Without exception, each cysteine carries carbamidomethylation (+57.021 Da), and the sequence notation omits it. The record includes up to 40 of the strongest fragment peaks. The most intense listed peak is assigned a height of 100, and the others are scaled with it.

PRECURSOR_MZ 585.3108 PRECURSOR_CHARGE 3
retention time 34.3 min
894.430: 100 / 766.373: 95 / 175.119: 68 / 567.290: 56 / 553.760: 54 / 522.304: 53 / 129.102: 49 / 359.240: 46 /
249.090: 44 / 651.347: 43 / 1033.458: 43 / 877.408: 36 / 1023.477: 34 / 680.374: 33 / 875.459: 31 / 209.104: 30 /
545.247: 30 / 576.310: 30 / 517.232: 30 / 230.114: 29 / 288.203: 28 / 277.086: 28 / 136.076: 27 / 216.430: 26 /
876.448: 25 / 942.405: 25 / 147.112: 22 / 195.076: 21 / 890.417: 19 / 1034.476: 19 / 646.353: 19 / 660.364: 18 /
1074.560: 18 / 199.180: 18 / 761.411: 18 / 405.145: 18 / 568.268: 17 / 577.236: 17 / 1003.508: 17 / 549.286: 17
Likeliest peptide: HALSSALAQNTDLKER, probability 99%
Chemical formula: C73H124N24O26
Calculated monoisotopic mass: 1752.9119 Da
Explained intensity: 20%
Backbone bonds with an ion: 7 of 15
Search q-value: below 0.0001
Observed mass: 1752.911 Da
Stretches of unproven order: H1-A2, L3-A6, A8-Q9, D12-E15
Fragment ions: 175.119 [y1], 209.104 [b2], 567.290 [b6], 660.364 [y5], 680.374 [b7], 761.411 [y6], 875.459 [y7], 1074.560 [y9]

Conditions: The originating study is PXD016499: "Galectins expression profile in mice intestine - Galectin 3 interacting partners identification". Taxonomy: Mus musculus. The proteins had been digested by trypsin. The technique used to fragment the peptides was HCD.